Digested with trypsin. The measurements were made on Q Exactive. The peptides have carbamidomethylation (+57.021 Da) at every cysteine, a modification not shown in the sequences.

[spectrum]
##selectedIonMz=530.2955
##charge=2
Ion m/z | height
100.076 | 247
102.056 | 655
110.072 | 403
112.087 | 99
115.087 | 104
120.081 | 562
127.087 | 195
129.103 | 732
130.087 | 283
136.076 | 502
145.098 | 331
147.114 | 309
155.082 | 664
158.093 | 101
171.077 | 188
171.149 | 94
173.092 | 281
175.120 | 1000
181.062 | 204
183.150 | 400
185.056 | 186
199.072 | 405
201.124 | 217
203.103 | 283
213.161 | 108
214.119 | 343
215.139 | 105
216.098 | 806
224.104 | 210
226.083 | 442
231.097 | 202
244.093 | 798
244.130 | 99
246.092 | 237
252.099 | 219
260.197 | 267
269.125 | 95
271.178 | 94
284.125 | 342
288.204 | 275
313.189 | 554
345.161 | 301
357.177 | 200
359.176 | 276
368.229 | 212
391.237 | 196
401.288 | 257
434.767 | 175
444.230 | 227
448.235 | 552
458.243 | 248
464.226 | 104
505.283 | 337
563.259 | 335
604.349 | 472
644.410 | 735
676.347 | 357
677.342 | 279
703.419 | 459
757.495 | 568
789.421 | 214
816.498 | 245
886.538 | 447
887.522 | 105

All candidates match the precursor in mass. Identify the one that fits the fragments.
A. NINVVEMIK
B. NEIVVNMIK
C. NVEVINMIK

Final answer: B, NEIVVNMIK.

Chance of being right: 99%
Assigned peaks:
147.114 → y1+
260.197 → y2+
391.237 → y3+
505.283 → y4+
604.349 → y5+
703.419 → y6+
816.498 → y7+
244.093 → b2+
357.177 → b3+
129.103 → y1-H2O+
130.087 → y1-NH3+
226.083 → b2-H2O+
216.098 → a2+
313.189 → internal VVN
345.161 → internal VNM
359.176 → internal NMI
444.230 → internal VVNM
458.243 → internal VNMI
102.056 → immonium E